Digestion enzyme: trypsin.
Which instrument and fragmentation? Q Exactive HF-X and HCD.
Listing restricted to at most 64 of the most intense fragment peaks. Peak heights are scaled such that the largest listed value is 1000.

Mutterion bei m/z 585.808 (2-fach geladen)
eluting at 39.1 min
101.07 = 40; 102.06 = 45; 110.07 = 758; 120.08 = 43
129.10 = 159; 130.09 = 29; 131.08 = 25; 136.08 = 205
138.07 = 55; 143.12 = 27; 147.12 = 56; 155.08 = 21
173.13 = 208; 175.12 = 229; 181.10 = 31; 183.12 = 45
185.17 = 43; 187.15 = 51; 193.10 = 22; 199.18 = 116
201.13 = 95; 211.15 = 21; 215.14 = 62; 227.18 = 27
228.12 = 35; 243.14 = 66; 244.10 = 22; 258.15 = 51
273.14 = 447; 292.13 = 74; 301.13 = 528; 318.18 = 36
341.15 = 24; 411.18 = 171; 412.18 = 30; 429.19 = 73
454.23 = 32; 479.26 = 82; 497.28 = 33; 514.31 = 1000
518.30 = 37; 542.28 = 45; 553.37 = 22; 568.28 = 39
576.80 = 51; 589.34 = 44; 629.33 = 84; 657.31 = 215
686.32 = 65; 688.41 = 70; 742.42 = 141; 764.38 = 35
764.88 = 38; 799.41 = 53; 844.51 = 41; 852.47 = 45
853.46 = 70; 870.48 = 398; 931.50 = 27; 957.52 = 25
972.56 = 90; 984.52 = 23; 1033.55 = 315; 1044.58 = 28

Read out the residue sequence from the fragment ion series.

The precursor is at m/z 585.808, its charge is 2+, and its neutral mass is 1169.601 Da.

Reading from the C-terminal end, the y series starts at water plus a proton (19.018):
y1 175.12: +156.10 = R
y(n) 514.31: +339.19 = an unread stretch
y(n) 629.33: +115.02 = D
y(n) 742.42: +113.09 = L/I
y(n) 870.48: +128.06 = Q
y(n) 1033.55: +163.07 = Y
Gap from the last y ion to MH+: 137.06 = H

b ladder from the N-terminus, baseline proton = 1.007:
b2 301.13: +300.12 = a gap, perhaps H + Y, or N + W
b3 429.19: +128.06 = Q
b4 542.28: +113.09 = L/I
b5 657.31: +115.03 = D

From these steps alone: HYQLD<gap 339.19>R. L = Leu or Ile.

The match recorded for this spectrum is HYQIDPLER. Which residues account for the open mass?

339.19 = PLE (calculated 339.179)
Calculated mass 1169.583 Da; observed 1169.601 Da.

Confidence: 99%
What each peak is:
  101.07 Q immonium
  102.06 E immonium
  110.07 H immonium
  136.08 Y immonium
  175.12 y(1)
  211.15 internal-PL
  215.14 internal-LE-CO
  243.14 internal-LE
  273.14 a(2)
  292.13 internal-YQ
  301.13 b(2)
  411.18 b(3)-H2O
  429.19 b(3)
  454.23 internal-QIDP
  497.28 y(4)-NH3
  514.31 y(4)
  542.28 b(4)
  576.80 prec-H2O++
  629.33 y(5)
  657.31 b(5)
  742.42 y(6)
  852.47 y(7)-H2O
  853.46 y(7)-NH3
  870.48 y(7)
  1033.55 y(8)